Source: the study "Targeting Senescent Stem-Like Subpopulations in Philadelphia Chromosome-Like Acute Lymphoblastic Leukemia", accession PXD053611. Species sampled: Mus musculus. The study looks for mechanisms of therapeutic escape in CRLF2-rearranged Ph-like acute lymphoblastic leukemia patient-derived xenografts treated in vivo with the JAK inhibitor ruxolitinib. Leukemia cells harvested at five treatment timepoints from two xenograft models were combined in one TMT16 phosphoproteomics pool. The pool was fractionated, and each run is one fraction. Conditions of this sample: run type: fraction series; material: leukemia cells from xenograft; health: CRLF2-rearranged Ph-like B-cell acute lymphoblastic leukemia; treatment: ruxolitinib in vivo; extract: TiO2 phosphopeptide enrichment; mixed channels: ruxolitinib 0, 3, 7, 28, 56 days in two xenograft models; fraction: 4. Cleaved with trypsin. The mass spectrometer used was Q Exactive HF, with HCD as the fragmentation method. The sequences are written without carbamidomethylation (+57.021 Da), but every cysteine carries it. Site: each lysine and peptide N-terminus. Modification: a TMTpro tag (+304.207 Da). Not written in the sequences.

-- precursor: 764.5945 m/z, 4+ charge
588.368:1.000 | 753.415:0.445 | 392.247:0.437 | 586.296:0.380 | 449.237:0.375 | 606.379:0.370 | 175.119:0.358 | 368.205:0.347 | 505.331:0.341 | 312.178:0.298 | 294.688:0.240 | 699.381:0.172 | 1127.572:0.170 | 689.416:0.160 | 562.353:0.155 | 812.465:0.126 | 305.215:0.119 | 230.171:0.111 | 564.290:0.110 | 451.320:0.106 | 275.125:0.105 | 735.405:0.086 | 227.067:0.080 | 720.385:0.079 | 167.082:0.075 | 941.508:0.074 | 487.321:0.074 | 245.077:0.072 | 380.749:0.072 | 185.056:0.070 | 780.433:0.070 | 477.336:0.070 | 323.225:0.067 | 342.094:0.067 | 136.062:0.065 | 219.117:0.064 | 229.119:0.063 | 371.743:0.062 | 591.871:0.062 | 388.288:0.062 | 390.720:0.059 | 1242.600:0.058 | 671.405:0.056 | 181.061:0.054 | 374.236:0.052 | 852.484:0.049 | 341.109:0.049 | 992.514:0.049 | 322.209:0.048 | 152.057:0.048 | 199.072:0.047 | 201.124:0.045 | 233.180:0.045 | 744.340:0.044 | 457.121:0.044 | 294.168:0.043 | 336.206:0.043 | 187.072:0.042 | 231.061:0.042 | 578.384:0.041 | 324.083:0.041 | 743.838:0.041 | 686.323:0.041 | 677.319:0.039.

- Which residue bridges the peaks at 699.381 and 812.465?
  The separation is 113.084, consistent with leucine or isoleucine (L/I) at residue mass 113.084.

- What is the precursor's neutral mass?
  3054.349 Da = 4 × (m/z − 1.00728).

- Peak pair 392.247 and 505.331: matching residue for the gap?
  The difference is 113.084, which corresponds to leucine or isoleucine (L/I), residue mass 113.084.

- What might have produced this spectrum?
  1. SLTM(ox)VEDNEDDDEDGEELLHHHR, 0.99

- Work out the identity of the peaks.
  b3-H2O at 588.368, b4 at 753.415, b1 at 392.247, y4 at 586.296, y3 at 449.237, b3 at 606.379, y1 at 175.119, b2 at 505.331, y2 at 312.178, y5 at 699.381, y9 at 1127.572, b4-CH4SO at 689.416, y6 at 812.465, whole tag at 305.215, y9 2+ at 564.290, HH internal at 275.125, b4-H2O at 735.405, ED-H2O internal at 227.067, y7 at 941.508, b2-H2O at 487.321, ED internal at 245.077, a2 at 477.336, VE internal at 229.119, y10 at 1242.600, b5 at 852.484, VE-CO internal at 201.124, y12 2+ 13C at 744.340, y2-H2O at 294.168, GE internal at 187.072, DD internal at 231.061, a3 at 578.384, y12 2+ at 743.838, y11 2+ at 686.323, y11-H2O 2+ at 677.319

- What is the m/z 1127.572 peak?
  Peak at m/z 1127.572, assigned y9: the last 9 residues (GEELLHHHR), charge 1+.

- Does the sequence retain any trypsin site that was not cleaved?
  None were missed.

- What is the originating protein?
  Prelamin-A/C (Lmna, P48678), residues 546 to 568 (other genes whose proteins hold it: 1).

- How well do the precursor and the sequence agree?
  The error is +1.8 ppm, given a calculated m/z of 764.5931.